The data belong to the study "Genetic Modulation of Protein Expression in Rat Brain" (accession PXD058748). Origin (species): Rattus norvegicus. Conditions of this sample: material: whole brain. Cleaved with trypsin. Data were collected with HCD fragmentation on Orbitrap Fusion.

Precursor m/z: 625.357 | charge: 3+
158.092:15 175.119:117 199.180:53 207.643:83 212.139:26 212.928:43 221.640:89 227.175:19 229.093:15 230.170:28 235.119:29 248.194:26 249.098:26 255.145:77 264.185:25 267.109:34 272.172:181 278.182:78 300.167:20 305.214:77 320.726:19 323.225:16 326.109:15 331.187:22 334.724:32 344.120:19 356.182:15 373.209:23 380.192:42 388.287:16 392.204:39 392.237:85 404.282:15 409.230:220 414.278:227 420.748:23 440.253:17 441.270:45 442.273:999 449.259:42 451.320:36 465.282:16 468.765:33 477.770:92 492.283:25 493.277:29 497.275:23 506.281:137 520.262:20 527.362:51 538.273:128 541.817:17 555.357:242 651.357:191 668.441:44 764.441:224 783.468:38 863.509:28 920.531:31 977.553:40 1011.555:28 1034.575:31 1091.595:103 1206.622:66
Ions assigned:
y1-17: 158.092
y1: 175.119
internal IL-28: 199.180
b1^2+: 221.640
internal IL: 227.175
internal GGGG: 229.093
internal HP: 235.119
internal EH-18: 249.098
y2-17: 255.145
internal EH: 267.109
y2: 272.172
b2^2+: 278.182
whole tag: 305.214
b3^2+: 334.724
internal IEH: 380.192
y3-17: 392.204
b4^2+: 392.237
y3: 409.230
a1: 414.278
b5^2+: 420.748
b6-18^2+: 440.253
b1: 442.273
b6^2+: 449.259
b7-18^2+: 468.765
b7^2+: 477.770
internal IIEH: 493.277
b8-18^2+: 497.275
b8^2+: 506.281
y4-18: 520.262
a2: 527.362
y4: 538.273
b2: 555.357
y5: 651.357
b3: 668.441
y6: 764.441
b4: 783.468
y7: 863.509
y8: 920.531
y9: 977.553
b8: 1011.555
y10: 1034.575
y11: 1091.595
y12: 1206.622
Sequences that fit:
* [TMTpro]-HILDGGGGVIIEHPR - 99%
PTMs: a TMTpro tag on the N-terminus; Share of listed intensity explained: 88%; Backbone bonds with an ion: 14 of 14; Observed mass: 1873.049 Da; Order taken from the database: none